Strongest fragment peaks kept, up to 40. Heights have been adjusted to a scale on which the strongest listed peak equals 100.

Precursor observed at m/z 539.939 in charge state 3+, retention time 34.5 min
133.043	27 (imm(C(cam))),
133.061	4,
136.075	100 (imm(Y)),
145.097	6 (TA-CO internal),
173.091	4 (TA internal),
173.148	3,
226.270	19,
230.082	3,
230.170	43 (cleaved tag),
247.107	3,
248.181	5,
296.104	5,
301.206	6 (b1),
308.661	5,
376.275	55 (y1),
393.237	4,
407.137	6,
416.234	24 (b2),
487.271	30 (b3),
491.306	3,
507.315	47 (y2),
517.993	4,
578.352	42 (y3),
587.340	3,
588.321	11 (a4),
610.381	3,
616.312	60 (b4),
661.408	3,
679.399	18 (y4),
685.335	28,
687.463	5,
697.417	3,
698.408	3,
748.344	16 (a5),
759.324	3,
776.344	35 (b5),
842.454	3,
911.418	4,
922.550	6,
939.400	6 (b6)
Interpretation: (+229.16)-ADAEC(+57.02)YTAMK(+229.16)
Posterior probability: 0.99
Lower-ranked matches: none in contention
Modified residues: a TMT 6/10/11-plex tag on the N-terminus, carbamidomethylation on C5 and a TMT 6/10/11-plex tag on K10; Molecular formula: C63[13C]8H114N14[15N]2O22S2; Monoisotopic mass: 1616.7944 Da; Backbone bonds with an ion: 9 of 9

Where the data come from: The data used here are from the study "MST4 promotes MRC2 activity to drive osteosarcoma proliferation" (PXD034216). Biological source: Homo sapiens. Experimental condition: strain: SaOS-2; material: osteosarcoma cells; tmt mix: MST4 overexpression and empty vector control, three replicates each. Proteolytic enzyme: trypsin. Fragmentation was carried out by HCD, with Orbitrap Fusion as the instrument.